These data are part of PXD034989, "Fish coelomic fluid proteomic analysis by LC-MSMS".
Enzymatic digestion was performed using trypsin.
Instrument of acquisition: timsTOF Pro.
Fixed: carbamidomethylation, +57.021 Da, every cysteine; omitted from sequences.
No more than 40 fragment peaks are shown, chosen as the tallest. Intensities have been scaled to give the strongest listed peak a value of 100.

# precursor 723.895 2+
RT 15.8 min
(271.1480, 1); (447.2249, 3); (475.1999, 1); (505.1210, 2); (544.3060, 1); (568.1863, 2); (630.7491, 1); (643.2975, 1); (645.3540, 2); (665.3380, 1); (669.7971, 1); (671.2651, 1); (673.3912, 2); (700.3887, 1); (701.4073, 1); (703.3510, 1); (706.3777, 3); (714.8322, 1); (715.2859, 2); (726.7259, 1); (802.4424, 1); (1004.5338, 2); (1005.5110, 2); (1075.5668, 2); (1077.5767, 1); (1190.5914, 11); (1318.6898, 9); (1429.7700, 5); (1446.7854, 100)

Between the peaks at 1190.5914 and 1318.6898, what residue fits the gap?
The gap amounts to 128.0984; the matching residue is lysine (K) at residue mass 128.0950.

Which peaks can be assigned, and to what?
y2-18 at 271.1480, y4 at 447.2249, b5 at 544.3060, b6 at 645.3540, y6 at 673.3912, y7 at 802.4424, y9 at 1004.5338, y10 at 1075.5668, y11 at 1190.5914, y12 at 1318.6898, p at 1446.7854

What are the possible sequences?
{"KKDATTELISANR": "99%"}

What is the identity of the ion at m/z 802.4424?
Assignment for m/z 802.4424: y7, i.e. the last 7 residues (ELISANR), charge 1+.

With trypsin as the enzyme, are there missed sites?
2 missed, following K1 and K2.

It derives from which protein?
Antithrombin-III (serpinc1, A0A8D0D527, Sander lucioperca), residues 148 to 160.